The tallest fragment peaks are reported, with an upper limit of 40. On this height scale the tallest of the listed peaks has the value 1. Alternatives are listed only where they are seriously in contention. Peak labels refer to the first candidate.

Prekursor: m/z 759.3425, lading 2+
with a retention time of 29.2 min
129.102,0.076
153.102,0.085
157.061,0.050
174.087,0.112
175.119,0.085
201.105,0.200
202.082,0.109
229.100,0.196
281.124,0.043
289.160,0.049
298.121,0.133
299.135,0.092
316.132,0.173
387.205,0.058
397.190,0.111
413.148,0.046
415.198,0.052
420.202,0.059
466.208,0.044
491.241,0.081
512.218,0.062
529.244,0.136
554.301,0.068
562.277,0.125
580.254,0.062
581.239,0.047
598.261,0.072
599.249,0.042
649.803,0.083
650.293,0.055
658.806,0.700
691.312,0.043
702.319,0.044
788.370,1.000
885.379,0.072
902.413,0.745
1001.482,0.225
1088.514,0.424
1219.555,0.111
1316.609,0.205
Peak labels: a2 (174.087), y1 (175.119), internal PM-CO (201.105), b2 (202.082), internal PM (229.100), b3-H2O (281.124), y2 (289.160), internal SPM-H2O (298.121), b3 (299.135), internal SPM (316.132), b4-NH3 (413.148), internal PMSV (415.198), y3 (420.202), y4 (491.241), internal PMSVN (529.244), y5 (562.277), b6-H2O (598.261), b6-NH3 (599.249), y12-H2O^2 (649.803), y12-NH3^2 (650.293), y12^2 (658.806), y6 (691.312), y13^2 (702.319), y7 (788.370), y8-NH3 (885.379), y8 (902.413), y9 (1001.482), y10 (1088.514), y11 (1219.555), y12 (1316.609)
Interpretation: NSPMSVNPEAAMNR - 0.99
Modified residues: none
Chemical formula: C60H100N20O22S2
Calculated monoisotopic mass: 1516.6762 Da
Mass error: -3.8 ppm
Intensity explained: 89%
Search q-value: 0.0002
Measured neutral mass: 1516.670 Da
Residues the ladder does not order: none

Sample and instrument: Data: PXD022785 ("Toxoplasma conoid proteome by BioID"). Species sampled: Toxoplasma gondii RH. The study sought to identify conoid-associated proteins in Toxoplasma gondii tachyzoites by proximity biotinylation (BioID). Three apical bait proteins (SAS6L, RNG2, MORN3) were fused to the biotin ligase BirA*, and streptavidin-enriched proteins were compared with those from the untagged parental line by label-free spectral counting. Experimental condition: strain: RH Δku80 TATi; material: tachyzoites; treatment: biotin; dose: 150 µM; time: 24 h; medium: ED1 medium in human foreskin fibroblasts; extract: streptavidin pulldown. Enzymatic digestion was performed using trypsin. The peptides were measured on Q Exactive.